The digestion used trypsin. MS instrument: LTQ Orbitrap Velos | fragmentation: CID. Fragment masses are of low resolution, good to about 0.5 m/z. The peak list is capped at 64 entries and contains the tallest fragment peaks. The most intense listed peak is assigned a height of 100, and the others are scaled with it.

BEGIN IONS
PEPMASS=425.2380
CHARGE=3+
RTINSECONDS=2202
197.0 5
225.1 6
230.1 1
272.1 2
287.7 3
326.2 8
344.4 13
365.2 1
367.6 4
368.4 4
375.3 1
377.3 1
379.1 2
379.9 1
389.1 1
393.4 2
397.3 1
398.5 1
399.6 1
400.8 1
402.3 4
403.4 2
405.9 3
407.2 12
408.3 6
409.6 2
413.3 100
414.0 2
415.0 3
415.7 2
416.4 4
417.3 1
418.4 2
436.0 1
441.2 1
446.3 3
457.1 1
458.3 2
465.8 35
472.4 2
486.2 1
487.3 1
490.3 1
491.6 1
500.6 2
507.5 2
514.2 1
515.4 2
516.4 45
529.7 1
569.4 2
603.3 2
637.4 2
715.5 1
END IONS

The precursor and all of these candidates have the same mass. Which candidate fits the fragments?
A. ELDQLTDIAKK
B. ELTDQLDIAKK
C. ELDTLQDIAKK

Answer: B
Matched b and y ions by option: 4 for A, 6 for B and 4 for C.

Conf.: secure
Interpreted peaks: y5++ at 287.7; y6++ at 344.4; y8++ at 465.8; y9++ at 516.4; b2-H2O at 225.1; b3-H2O at 326.2